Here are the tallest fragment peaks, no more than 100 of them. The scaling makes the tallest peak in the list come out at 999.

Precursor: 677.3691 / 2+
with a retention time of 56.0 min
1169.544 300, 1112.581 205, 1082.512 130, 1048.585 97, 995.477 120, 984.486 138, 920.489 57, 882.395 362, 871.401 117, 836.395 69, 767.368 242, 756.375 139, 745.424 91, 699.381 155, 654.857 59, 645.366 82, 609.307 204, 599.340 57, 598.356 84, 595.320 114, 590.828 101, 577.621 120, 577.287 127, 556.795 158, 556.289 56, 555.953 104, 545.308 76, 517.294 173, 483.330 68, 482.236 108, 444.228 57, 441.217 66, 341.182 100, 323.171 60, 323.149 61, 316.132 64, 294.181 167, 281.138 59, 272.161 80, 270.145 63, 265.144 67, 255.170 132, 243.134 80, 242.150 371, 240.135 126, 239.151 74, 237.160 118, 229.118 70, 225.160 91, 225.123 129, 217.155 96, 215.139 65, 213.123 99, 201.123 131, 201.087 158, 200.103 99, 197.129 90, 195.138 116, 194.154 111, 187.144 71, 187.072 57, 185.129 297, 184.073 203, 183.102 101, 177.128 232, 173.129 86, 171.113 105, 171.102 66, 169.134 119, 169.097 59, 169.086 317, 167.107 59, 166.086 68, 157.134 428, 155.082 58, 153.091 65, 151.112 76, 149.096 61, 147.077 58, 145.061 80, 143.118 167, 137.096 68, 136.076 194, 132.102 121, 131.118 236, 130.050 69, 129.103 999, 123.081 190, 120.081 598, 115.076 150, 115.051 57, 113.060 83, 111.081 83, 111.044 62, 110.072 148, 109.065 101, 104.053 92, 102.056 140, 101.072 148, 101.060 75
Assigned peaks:
* 166.086 = y1 +F
* 294.181 = y2 +K
* 441.217 = y3 +M[Oxidation]
* 609.307 = y5 +PA
* 756.375 = y6 +F
* 871.401 = y7 +D
* 984.486 = y8 +L
* 1112.581 = y9 +K
* 556.795 = y9(2+)
* 242.150 = b2 +LQ
* 483.330 = b4 +KL
* 598.356 = b5 +D
* 745.424 = b6 +F
* 545.308 = y5-CH4SO
* 920.489 = y8-CH4SO
* 1048.585 = y9-CH4SO
* 225.123 = b2-NH3
* 645.366 = prec-CH4SO(2+)
* 316.132 = internal PAM[Oxidation]
* 444.228 = internal PAM[Oxidation]K
* 101.072 = Q immonium
* 104.053 = M immonium
* 120.081 = F immonium
Sequences that fit: {"LQKLDFPAM[Oxidation]KF": "near certain"}
Modified residues: oxidation on M9 | Formula: C64H100N14O16S | Theoretical neutral mass: 1352.7162 Da | Species: Mus musculus | Neutral mass: 1352.724 Da

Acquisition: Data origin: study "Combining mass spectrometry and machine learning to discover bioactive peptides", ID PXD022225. The sample comes from Mus musculus. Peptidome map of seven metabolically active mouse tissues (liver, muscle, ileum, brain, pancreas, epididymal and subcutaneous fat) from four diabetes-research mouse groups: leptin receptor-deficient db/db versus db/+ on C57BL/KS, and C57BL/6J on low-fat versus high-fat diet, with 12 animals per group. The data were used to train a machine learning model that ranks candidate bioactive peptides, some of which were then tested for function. Recorded for this sample: material: brain; strain: C57BL/KS; genotype: Lepr db/+; health: lean control; time: age 15 weeks. These peptides were analyzed without prior protease digestion. Acquired with HCD fragmentation.